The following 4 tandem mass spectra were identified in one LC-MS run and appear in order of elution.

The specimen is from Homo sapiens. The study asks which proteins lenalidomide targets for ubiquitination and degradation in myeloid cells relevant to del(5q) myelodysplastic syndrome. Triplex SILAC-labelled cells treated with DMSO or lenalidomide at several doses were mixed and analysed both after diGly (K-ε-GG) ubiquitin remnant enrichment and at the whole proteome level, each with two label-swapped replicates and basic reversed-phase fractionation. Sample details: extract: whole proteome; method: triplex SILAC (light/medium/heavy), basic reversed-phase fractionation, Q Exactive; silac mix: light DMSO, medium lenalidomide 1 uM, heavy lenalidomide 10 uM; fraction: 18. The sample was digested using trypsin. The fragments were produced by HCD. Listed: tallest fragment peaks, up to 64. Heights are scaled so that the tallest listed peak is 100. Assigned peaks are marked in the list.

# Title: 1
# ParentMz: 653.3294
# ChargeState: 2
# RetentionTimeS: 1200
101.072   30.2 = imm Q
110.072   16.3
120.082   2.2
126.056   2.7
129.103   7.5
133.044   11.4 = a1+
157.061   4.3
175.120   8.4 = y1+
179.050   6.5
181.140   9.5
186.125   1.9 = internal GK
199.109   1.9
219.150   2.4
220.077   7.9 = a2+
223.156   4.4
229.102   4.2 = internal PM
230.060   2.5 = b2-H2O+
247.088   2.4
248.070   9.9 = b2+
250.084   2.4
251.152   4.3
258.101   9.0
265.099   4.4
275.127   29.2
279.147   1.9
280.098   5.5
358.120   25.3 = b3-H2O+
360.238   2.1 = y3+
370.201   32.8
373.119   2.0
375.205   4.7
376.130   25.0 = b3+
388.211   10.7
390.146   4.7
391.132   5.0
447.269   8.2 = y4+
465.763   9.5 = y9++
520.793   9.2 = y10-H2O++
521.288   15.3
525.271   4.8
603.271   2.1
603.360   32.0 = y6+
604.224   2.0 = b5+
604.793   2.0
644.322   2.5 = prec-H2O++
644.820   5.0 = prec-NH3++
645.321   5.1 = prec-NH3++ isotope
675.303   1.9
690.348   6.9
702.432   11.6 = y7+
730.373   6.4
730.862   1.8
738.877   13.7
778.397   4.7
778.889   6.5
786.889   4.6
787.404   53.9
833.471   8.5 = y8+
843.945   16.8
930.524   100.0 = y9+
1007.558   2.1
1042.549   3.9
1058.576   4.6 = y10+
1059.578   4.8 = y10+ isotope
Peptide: C[Carbamidomethyl]SQPMVGVSGKR (0.99)
Modifications: carbamidomethylation on C1
Observed mass: 1304.644 Da

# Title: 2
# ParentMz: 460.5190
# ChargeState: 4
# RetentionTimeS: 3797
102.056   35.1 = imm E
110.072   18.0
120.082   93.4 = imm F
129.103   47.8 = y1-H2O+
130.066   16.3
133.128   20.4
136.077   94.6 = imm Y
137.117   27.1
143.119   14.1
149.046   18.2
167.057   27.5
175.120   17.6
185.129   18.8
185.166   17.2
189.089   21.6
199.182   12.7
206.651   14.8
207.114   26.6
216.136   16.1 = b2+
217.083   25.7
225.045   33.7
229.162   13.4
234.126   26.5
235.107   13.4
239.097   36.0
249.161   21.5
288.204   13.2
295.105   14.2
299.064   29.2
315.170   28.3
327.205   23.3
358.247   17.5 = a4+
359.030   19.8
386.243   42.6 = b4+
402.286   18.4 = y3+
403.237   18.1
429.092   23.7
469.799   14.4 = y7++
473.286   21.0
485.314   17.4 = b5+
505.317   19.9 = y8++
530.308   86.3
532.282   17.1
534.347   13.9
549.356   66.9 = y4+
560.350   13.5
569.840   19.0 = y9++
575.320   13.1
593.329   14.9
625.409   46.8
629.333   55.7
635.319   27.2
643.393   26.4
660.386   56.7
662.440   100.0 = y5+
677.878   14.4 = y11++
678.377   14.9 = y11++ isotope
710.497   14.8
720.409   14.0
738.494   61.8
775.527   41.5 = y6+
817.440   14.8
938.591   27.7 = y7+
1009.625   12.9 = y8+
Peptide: SKGIVSEEAYILFVRK (0.99)
Modifications: none
Observed mass: 1838.047 Da

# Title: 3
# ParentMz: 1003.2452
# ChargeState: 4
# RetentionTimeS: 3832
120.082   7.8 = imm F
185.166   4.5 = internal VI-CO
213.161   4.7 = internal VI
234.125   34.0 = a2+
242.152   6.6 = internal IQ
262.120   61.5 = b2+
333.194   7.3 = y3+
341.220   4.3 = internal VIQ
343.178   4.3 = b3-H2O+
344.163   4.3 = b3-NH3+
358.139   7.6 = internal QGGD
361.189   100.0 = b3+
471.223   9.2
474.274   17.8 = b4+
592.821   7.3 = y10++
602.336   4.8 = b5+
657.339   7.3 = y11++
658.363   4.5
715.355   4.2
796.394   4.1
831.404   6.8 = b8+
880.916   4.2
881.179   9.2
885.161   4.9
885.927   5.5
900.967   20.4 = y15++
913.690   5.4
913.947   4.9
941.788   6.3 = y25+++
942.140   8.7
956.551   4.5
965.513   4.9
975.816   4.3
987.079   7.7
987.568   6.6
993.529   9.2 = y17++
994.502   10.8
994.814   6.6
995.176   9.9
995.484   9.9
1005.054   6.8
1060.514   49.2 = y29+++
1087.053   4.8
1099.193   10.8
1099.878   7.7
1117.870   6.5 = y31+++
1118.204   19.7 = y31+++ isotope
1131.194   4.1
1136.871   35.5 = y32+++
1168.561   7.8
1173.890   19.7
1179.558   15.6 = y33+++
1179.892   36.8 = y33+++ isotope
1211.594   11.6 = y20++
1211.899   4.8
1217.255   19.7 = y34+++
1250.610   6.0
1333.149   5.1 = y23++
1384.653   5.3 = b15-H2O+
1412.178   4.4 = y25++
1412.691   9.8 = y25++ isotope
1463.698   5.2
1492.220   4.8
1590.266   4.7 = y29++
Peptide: NFVIQGGDPTGTGTGGESYWGKPFKDEFRPNLSHTGR (0.90)
Modifications: none
Observed mass: 4008.952 Da

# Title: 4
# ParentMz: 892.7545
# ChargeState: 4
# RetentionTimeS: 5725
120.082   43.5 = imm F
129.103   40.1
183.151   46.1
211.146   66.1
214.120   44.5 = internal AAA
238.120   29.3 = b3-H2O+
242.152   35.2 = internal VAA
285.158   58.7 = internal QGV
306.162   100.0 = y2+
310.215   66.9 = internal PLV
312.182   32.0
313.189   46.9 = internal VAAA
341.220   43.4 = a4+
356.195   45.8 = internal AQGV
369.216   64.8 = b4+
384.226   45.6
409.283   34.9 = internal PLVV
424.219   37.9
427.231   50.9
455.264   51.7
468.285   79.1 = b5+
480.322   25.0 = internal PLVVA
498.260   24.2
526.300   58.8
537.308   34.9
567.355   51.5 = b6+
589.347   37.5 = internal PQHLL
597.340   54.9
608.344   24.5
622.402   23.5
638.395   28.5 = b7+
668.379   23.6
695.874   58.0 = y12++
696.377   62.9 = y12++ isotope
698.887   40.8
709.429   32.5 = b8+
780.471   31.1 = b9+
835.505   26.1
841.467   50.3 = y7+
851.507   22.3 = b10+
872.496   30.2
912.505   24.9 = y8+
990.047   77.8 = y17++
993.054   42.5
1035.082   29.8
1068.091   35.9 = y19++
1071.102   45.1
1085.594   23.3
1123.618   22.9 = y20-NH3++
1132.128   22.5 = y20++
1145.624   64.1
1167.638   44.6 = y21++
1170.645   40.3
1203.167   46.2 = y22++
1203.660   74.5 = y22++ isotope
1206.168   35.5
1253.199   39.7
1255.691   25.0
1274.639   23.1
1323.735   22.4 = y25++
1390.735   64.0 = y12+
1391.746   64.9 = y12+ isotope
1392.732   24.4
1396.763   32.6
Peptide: ASPLVVAAAAAAAVAAQGVPQHLLPPFHAPLPIDMR (0.90)
Modifications: none
Observed mass: 3566.989 Da